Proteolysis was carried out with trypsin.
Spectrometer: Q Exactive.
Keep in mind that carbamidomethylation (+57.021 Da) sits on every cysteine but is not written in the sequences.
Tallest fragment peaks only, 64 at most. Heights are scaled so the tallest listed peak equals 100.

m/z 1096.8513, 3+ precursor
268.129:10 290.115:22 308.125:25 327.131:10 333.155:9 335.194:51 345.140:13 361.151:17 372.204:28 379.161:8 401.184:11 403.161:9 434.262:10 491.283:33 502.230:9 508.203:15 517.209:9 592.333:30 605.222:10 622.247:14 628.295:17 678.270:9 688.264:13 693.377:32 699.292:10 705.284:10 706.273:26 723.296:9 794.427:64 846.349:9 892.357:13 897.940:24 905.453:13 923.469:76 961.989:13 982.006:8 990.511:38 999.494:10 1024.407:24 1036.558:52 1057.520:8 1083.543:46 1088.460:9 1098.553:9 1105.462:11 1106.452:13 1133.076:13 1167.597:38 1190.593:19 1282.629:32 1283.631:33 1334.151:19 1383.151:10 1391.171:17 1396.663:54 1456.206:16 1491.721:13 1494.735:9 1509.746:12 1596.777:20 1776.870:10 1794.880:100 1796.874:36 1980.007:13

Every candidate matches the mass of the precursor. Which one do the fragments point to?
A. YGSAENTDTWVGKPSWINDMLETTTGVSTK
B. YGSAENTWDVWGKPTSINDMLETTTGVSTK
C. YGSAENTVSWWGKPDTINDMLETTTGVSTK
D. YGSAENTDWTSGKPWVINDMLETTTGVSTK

Option B. Per candidate, the matched b and y ions number 20 for A, 30 for B, 21 for C and 25 for D.

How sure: 99%
Fragment assignments: 335.19 y3 +STK, 434.26 y4 +V, 491.28 y5 +G, 592.33 y6 +T, 693.38 y7 +T, 794.43 y8 +T, 923.47 y9 +E, 1036.56 y10 +L, 1167.60 y11 +M, 1282.63 y12 +D, 1396.66 y13 +N, 1509.75 y14 +I, 1596.78 y15 +S, 1794.88 y17 +PT, 897.94 y17(2+), 961.99 y18(2+) +K, 1980.01 y19 +G, 990.51 y19(2+), 1083.54 y20(2+) +W, 1133.08 y21(2+) +V, 1190.59 y22(2+) +D, 1283.63 y23(2+) +W, 1334.15 y24(2+) +T, 1391.17 y25(2+) +N, 308.13 b3 +YGS, 379.16 b4 +A, 508.20 b5 +E, 622.25 b6 +N, 723.30 b7 +T, 1024.41 b9 +WD, 905.45 y9-H2O, 1491.72 y14-H2O, 1776.87 y17-H2O, 290.12 b3-H2O, 361.15 b4-H2O, 605.22 b6-NH3, 705.28 b7-H2O, 706.27 b7-NH3, 892.36 b8-NH3, 1105.46 b10-H2O, 1106.45 b10-NH3, 327.13 internal ENT-H2O, 345.14 internal ENT, 372.20 internal WGK, 401.18 internal WDV, 403.16 internal TWD, 502.23 internal TWDV, 628.30 internal PTSIND